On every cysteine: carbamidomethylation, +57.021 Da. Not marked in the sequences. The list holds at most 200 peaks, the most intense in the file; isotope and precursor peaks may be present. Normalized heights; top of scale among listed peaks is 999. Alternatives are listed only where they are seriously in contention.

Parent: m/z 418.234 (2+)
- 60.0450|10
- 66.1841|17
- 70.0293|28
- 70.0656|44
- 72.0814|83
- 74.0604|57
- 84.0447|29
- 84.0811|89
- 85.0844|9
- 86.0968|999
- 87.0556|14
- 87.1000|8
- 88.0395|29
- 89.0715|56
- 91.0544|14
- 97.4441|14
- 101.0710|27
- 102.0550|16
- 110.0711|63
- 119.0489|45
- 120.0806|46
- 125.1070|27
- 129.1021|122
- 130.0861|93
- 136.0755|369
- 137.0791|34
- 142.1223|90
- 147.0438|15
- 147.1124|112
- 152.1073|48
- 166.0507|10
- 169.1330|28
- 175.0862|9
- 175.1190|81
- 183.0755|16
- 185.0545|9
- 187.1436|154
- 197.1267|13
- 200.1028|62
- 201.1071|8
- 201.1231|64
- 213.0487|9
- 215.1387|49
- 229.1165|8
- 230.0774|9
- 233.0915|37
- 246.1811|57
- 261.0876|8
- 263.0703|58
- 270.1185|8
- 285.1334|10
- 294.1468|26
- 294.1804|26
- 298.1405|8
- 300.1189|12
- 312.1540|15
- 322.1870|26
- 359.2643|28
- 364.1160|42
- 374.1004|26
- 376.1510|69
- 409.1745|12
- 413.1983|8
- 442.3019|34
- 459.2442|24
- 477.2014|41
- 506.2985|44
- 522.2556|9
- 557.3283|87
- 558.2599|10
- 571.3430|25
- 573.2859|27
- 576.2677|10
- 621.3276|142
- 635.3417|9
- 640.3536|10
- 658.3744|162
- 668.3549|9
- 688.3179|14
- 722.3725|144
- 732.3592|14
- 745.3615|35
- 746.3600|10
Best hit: LTDM(+15.99)LVK
Reliability: 0.99
Other contenders: -
Mods: oxidation on M4 | Elemental formula: C36H66N8O12S
Fragment assignments:
| m/z | ion |
|---|---|
| 72.0814 | immonium V |
| 74.0604 | immonium T |
| 84.0811 | immonium K-NH3 |
| 85.0844 | immonium K-NH3 M+1 |
| 86.0968 | immonium L/I |
| 87.1000 | immonium L/I M+1 |
| 88.0395 | immonium D |
| 129.1021 | y(1)-H2O |
| 130.0861 | y(1)-NH3 |
| 147.1124 | y(1) |
| 187.1436 | a(2) |
| 197.1267 | b(2)-H2O |
| 215.1387 | b(2) |
| 246.1811 | y(2) |
| 263.0703 | int. DM(+15.99) |
| 312.1540 | b(3)-H2O |
| 359.2643 | y(3) |
| 364.1160 | int. TDM(+15.99) |
| 376.1510 | int. DM(+15.99)L |
| 442.3019 | y(4)-CH4SO |
| 477.2014 | b(4) |
| 506.2985 | y(4) |
| 557.3283 | y(5)-CH4SO |
| 621.3276 | y(5) |
| 658.3744 | y(6)-CH4SO |
| 722.3725 | y(6) |

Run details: Digest: trypsin. Data were collected on Q Exactive Plus.